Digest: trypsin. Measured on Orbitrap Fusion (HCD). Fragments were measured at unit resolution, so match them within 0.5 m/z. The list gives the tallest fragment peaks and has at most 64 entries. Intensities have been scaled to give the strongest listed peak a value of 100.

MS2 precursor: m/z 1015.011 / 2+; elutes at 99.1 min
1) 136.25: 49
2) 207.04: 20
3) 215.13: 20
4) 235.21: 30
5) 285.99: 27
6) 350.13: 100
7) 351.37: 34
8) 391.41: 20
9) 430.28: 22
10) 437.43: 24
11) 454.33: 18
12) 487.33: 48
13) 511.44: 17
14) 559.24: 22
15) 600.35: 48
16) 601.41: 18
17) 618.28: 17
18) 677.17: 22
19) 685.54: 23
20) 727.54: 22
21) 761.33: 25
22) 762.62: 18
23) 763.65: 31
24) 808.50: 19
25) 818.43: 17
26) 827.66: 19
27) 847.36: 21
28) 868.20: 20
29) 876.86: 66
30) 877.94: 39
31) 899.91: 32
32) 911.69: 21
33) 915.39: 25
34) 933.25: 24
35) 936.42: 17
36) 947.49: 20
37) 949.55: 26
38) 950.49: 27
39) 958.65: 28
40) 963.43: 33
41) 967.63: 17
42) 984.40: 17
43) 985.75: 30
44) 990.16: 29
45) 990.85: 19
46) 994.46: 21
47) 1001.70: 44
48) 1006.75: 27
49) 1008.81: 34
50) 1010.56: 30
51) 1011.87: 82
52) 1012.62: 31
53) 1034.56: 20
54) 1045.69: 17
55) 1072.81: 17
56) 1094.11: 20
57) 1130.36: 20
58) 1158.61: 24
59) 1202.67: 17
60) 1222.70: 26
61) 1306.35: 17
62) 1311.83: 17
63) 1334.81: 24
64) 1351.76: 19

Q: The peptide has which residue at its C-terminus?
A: Residue: lysine (K).

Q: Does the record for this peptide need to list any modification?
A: Yes, list carbamidomethylation on C8.

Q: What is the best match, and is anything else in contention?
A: YADLSQEC(cam)LWYIGGIIK
Certainty: confident, 99%

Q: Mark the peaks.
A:
ion	m/z
a2+	207.04
b2+	235.21
b3+	350.13
y4+	430.28
y5+	487.33
y6+	600.35
y6+ M+1	601.41
y7+	763.65
y8+	949.55
y10+	1222.70
y11+	1351.76

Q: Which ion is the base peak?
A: Identity of m/z 350.13: b3+ - the first 3 residues (YAD), charge 1+.